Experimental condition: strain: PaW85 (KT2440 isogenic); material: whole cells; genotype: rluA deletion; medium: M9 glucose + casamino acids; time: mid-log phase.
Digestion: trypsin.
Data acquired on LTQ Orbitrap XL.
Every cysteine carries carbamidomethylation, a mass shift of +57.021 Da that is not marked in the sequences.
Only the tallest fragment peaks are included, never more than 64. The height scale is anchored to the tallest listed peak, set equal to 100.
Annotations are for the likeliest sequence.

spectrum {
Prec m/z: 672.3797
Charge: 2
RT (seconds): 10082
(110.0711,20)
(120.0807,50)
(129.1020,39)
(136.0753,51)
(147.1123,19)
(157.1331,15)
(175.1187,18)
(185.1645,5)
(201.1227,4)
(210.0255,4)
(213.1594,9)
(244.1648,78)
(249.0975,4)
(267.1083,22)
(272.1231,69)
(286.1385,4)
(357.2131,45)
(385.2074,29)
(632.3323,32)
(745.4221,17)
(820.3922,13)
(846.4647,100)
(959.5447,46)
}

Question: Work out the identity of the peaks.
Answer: 129.1020 -> a2; 175.1187 -> y1; 272.1231 -> b3; 286.1385 -> GDI internal; 357.2131 -> a4; 385.2074 -> b4; 632.3323 -> y5; 745.4221 -> y6; 846.4647 -> y7; 959.5447 -> y8

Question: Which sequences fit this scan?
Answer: VGDIITITLNER (0.99)